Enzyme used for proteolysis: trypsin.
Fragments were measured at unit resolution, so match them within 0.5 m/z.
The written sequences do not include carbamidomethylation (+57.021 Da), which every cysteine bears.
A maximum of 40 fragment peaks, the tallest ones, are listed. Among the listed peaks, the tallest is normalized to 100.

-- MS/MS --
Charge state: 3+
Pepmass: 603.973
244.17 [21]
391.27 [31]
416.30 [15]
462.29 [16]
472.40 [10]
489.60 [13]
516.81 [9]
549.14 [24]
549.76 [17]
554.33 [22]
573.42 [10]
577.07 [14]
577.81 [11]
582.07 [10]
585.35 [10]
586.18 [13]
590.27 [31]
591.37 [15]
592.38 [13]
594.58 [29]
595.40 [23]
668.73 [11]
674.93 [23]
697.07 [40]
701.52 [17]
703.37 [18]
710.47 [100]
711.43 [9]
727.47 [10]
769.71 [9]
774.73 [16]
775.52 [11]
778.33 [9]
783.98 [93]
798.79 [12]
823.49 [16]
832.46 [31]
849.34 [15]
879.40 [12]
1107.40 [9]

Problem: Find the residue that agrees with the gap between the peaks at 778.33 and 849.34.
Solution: Difference 71.01, in line with alanine (A) (residue mass 71.04).

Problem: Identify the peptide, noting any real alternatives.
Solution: RLDEYTAEEIQAFPK (almost certain)

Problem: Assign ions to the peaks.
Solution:
244.17,y2
391.27,y3
416.30,b7-H2O++
462.29,y4
472.40,y8-H2O++
489.60,b8++
516.81,y9++
554.33,b9++
590.27,y5
591.37,y5 13C
674.93,b11++
701.52,b12-H2O++
703.37,y6
710.47,b12++
778.33,b6
783.98,b13++
823.49,b14-H2O++
832.46,y7 or b14++
849.34,b7
1107.40,b9